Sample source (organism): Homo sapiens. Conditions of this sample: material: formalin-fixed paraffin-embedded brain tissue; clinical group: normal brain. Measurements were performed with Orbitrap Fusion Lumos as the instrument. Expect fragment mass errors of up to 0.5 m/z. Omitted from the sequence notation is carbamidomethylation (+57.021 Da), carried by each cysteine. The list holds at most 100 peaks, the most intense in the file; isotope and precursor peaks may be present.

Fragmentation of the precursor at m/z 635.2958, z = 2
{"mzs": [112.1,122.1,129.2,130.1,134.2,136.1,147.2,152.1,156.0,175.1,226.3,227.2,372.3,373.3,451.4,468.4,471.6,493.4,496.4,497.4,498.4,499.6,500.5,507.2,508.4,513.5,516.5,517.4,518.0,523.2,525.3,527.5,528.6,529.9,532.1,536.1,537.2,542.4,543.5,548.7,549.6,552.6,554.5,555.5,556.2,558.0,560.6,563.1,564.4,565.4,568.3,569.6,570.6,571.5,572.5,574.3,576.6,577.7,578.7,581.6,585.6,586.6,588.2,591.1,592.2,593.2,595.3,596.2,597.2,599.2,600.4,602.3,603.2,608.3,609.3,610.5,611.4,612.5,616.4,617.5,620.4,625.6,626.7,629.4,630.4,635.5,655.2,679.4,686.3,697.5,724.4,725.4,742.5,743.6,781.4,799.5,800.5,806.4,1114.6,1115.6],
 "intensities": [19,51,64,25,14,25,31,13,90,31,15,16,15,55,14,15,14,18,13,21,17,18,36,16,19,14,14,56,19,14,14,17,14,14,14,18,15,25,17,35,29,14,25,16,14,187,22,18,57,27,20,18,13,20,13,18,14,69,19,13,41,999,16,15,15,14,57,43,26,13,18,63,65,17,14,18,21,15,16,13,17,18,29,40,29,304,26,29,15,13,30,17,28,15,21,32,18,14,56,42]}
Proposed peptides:
1) VKDSSPGEKS[Phospho]R (leaning)
2) GSQEPRSGS[Phospho]RK via the M+1 peak (doubtful)
Measured neutral mass: 1268.577 Da
Labelled peaks, assuming the first:
* 586.6 = precursor-H3PO4++
* 558.0 = y5-H3PO4+
* 517.4 = b5+
* 175.1 = y1+
* 742.5 = y7-H3PO4+
* 655.2 = y6-H3PO4+
* 743.6 = y7-H3PO4+ iso1